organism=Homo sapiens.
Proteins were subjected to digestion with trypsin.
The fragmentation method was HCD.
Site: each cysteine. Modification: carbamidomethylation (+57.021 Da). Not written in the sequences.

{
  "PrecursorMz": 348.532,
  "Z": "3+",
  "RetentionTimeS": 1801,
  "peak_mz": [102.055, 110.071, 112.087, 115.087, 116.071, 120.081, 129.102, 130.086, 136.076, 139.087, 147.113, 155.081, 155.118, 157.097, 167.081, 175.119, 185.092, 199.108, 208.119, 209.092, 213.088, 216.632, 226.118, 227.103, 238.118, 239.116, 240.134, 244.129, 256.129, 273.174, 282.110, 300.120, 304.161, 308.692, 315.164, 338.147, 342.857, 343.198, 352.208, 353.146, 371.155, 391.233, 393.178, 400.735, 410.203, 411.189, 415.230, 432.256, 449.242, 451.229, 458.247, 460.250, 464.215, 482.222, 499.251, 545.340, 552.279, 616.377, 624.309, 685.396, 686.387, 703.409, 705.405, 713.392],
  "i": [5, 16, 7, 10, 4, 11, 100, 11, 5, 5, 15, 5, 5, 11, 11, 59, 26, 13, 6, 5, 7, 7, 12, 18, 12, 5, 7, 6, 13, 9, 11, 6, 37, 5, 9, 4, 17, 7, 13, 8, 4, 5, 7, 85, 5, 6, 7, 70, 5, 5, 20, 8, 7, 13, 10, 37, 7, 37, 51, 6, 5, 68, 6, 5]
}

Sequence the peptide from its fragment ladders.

The neutral mass is 1042.574 Da for the 3+ precursor at m/z 348.532.

y-ion ladder, read starting at the C-terminus, from H2O plus a proton (19.018):
y1 175.119: +156.101 = R
y2 304.161: +129.042 = E
y3 432.256: +128.095 = K
y4 545.340: +113.084 = L/I
y5 616.377: +71.037 = A
y6 703.409: +87.032 = S
Remainder from the last y ion to MH+: 340.17 = a gap (residues unknown)

b series, N-terminal end first, starting from the mass of a proton (1.007):
b2 244.129: +243.122 = tentatively D + K, or R + S, order unknown
b? 499.251: +255.122 = a gap (residues unknown)

Across the two ladders, b 244.129 to the complement of y 703.409: 97.05 = P

What the steps support is [gap 243.122]PSALKER; they leave the rest open. I and L are not distinguished.

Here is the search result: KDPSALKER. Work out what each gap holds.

243.122: KD, 243.122 by calculation
The peptide's calculated mass is 1042.577 Da.

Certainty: secure
Fragment ions:
y1 175.119
y2 304.161
y3 432.256
y3++ 216.632
y4 545.340
y4++ 273.174
y5 616.377
y5++ 308.692
y6 703.409
y6++ 352.208
y7++ 400.735
y8++ 458.247
b2 244.129
b5 499.251
y3-NH3 415.230
y3-NH3++ 208.119
y6-H2O 685.396
y6-NH3 686.387
y8-H2O++ 449.242
b2-H2O 226.118
b2-NH3 227.103
b4-H2O 410.203
b4-NH3 411.189
b5-NH3 482.222
precursor-NH3+++ 342.857
internal PS-CO 157.097
internal PS-H2O 167.081
internal PS 185.092
internal DP 213.088
internal PSA-H2O 238.118
internal PSA 256.129
internal DPS-H2O 282.110
internal DPS 300.120
internal DPSA 371.155
imm E 102.055
imm R-NH3 112.087